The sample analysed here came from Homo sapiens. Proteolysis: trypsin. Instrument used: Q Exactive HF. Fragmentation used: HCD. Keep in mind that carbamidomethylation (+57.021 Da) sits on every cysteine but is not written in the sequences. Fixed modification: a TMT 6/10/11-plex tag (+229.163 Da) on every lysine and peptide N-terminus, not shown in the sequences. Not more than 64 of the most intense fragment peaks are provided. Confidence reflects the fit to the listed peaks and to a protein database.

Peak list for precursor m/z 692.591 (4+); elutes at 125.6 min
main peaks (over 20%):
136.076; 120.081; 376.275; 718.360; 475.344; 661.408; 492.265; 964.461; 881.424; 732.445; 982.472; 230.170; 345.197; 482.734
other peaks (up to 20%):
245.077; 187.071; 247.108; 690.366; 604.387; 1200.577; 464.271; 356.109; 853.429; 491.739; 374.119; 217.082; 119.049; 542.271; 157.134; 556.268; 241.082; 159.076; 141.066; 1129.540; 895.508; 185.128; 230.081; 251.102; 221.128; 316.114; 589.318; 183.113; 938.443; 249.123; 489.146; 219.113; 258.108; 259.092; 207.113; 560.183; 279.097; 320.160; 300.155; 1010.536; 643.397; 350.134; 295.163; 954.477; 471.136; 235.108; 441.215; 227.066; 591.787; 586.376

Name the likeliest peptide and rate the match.
DFPEYTFAIADEEDYAGEVK (99%)

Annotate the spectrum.
y1 at 376.275; y2 at 475.344; y3 at 604.387; y4 at 661.408; y5 at 732.445; y6 at 895.508; y7 at 1010.536; b1 at 345.197; b2 at 492.265; b3 at 589.318; b4 at 718.360; b5 at 881.424; b6 at 982.472; b7 at 1129.540; b8 at 1200.577; y3-18 at 586.376; y4-18 at 643.397; b6-18 at 964.461; a2 at 464.271; a4 at 690.366; a5 at 853.429; a6 at 954.477; AI-28 internal at 157.134; AD-28 internal at 159.076; AI internal at 185.128; AD internal at 187.071; YA-28 internal at 207.113; DE-28 internal at 217.082; FA internal at 219.113; TF-28 internal at 221.128; DE-18 internal at 227.066; YA internal at 235.108; EE-18 internal at 241.082; DE internal at 245.077; TF internal at 249.123; DY-28 internal at 251.102; AGE internal at 258.108; EE internal at 259.092; DY internal at 279.097; IAD internal at 300.155; ADE internal at 316.114; TFA internal at 320.160; DYA internal at 350.134; DEE-18 internal at 356.109; DEE internal at 374.119; DEED internal at 489.146; immonium F at 120.081; immonium Y at 136.076; intact tag at 230.170

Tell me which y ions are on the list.
y1, y2, y3, y4, y5, y6 and y7.

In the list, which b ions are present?
b1, b2, b3, b4, b5, b6, b7 and b8.

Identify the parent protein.
Protein disulfide-isomerase A4 (PDIA4, P13667), residues 444 to 463.

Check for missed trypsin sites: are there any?
The peptide contains none.